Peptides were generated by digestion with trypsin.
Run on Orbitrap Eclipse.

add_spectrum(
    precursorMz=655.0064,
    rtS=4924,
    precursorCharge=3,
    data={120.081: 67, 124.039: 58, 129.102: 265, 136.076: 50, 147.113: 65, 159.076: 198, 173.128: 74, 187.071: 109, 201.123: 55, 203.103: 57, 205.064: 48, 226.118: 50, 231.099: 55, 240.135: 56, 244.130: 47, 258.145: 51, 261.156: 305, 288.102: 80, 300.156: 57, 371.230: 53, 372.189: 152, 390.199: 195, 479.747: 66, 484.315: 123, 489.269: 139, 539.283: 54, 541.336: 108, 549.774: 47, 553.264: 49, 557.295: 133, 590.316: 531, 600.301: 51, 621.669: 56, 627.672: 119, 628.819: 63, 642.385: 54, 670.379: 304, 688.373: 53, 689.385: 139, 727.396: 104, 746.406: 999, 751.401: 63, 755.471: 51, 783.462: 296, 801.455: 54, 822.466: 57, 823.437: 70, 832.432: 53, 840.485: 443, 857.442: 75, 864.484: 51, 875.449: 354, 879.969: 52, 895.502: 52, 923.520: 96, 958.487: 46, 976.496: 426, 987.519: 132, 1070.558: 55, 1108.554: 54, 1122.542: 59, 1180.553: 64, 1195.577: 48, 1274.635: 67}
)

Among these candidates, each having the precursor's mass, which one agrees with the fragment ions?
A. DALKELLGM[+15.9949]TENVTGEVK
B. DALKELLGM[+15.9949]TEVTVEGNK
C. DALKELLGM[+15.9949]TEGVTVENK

DALKELLGM[+15.9949]TEGVTVENK, choice C.

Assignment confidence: very high
Labelled peaks: 129.102 is y1-H2O, 147.113 is y1, 159.076 is a2, 173.128 is int VT-CO, 187.071 is b2, 201.123 is int VT, 203.103 is int TE-CO, 205.064 is int GM[+15.9949], 231.099 is int TE, 240.135 is int KE-H2O, 244.130 is y2-NH3, 258.145 is int KE, 261.156 is y2, 300.156 is b3, 371.230 is int LKE, 372.189 is y3-H2O, 390.199 is y3, 479.747 is y9-H2O^2, 484.315 is int LKEL, 489.269 is y4, 539.283 is b5-H2O, 553.264 is y10-H2O^2, 557.295 is b5, 590.316 is y5, 600.301 is b11-H2O^2, 628.819 is b12-H2O^2, 642.385 is a6, 670.379 is b6, 689.385 is y6, 746.406 is y7, 755.471 is a7, 783.462 is b7, 822.466 is b8-H2O, 823.437 is y15-H2O^2, 832.432 is y15^2, 840.485 is b8, 857.442 is y8-H2O, 875.449 is y8, 879.969 is y16-H2O^2, 923.520 is b9-CH4SO, 958.487 is y9-H2O, 976.496 is y9, 987.519 is b9, 1070.558 is b10-H2O, 1180.553 is y11, 1274.635 is b12